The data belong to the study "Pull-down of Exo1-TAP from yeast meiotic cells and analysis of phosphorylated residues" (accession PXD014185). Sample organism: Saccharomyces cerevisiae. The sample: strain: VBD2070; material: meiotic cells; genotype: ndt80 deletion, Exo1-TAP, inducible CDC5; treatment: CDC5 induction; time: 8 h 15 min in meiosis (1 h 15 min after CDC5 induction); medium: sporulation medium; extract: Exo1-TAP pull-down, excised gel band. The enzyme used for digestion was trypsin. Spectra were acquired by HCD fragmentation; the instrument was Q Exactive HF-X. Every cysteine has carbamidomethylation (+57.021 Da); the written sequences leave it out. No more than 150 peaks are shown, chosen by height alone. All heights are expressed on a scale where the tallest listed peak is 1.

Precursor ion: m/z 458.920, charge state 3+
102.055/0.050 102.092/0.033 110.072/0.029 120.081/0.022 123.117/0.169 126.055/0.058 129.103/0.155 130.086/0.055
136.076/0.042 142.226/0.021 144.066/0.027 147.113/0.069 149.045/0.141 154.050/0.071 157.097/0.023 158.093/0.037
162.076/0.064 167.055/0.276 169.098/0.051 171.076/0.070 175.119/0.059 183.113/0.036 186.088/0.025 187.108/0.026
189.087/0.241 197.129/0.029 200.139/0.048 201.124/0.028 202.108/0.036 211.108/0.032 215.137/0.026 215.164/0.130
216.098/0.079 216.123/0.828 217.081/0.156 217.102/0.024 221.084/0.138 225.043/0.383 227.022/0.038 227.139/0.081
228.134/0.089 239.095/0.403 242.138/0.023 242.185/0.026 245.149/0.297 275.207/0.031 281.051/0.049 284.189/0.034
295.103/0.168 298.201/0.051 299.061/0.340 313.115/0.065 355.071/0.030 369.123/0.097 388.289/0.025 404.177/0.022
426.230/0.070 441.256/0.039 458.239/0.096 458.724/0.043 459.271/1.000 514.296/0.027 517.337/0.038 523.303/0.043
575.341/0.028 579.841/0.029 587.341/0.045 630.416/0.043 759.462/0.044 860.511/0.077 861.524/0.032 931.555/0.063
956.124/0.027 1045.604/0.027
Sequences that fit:
* SELNATEIELKK, probability 0.99
PTMs: none
Chemical formula: C59H103N15O22
Matched intensity: 16%
Bond coverage: 10 of 11
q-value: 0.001
Residues the ladder does not order: S1-E2
Peaks accounted for: {"147.113": "y1+ +K", "275.207": "y2+ +K", "388.289": "y3+ +L", "517.337": "y4+ +E", "630.416": "y5+ +I", "759.462": "y6+ +E", "860.511": "y7+ +T", "931.555": "y8+ +A", "1045.604": "y9+ +N", "523.303": "y9++", "579.841": "y10++ +L", "217.081": "b2+ +SE", "129.103": "y1-H2O+", "130.086": "y1-NH3+", "514.296": "y9-H2O++", "189.087": "a2+", "102.055": "E immonium"}